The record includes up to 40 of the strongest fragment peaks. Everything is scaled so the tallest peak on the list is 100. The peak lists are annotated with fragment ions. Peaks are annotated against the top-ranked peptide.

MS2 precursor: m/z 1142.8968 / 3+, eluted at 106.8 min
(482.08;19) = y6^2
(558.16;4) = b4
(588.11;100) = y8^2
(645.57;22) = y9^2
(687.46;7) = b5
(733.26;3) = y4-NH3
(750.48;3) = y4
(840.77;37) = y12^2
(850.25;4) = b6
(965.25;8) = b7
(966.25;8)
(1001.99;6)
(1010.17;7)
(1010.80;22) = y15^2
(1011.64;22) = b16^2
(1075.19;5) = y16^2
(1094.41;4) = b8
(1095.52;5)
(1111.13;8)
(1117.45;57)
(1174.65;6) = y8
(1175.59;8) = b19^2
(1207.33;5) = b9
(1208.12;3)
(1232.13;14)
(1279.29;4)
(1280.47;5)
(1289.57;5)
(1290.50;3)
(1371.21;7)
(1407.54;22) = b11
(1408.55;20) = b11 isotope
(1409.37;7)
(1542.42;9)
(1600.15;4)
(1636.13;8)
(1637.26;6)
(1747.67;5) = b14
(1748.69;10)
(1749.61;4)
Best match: [TMT6plex]-DAAAEYDELAEPQDFQDDPDIVAFRK[TMT6plex] (confident, 99%)
Modified residues: a TMT 6/10/11-plex tag on the N-terminus and a TMT 6/10/11-plex tag on K26; Calculated monoisotopic mass: 3425.6669 Da; Mass error: +0.5 ppm; Explained intensity: 65%; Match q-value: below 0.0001; Measured neutral mass: 3425.669 Da; Order not shown by the fragments: D1-A4, P12-D14, F15-Q16, I21-V22, A23-K26

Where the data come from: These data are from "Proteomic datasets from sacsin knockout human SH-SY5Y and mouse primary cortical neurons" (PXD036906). The sample under study is from Mus musculus. Digest: trypsin. Fragmentation: CID. Fragment m/z values are accurate only to about 0.5.